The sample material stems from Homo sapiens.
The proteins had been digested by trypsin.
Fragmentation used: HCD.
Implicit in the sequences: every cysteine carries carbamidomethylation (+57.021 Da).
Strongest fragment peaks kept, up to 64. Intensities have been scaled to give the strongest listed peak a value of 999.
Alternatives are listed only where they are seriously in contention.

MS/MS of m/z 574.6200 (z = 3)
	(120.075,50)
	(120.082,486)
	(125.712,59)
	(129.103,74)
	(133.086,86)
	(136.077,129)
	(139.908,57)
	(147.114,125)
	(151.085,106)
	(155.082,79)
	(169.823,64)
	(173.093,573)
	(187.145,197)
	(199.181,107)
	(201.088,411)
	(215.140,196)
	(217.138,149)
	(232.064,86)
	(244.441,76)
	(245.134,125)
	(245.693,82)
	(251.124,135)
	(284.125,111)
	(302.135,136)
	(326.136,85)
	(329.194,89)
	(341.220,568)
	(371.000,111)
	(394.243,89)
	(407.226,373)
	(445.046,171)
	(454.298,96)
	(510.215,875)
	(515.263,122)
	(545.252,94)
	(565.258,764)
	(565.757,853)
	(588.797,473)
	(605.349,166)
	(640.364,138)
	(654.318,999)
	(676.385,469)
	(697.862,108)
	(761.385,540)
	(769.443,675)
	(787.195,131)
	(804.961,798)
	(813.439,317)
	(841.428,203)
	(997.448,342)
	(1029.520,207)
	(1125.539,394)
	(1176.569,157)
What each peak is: [(120.08, "immonium F"), (173.09, "a2"), (201.09, "b2"), (284.13, "b3-18"), (302.14, "b3"), (407.23, "y7(2+)"), (515.26, "y9(2+)"), (588.80, "y10(2+)"), (605.35, "y5"), (654.32, "y11(2+)"), (676.39, "y6"), (761.39, "y13(2+)"), (813.44, "y7"), (1029.52, "y9")]
Possible sequences:
1. AETLMFSEHAVISMR [0.99]
Intensity explained: 38% | Bonds covered: 8 of 14 | Protein match: G protein-activated inward rectifier potassium channel 1 (KCNJ3, P48549) | Protein positions: 191-205 | Precursor neutral mass: 1720.838 Da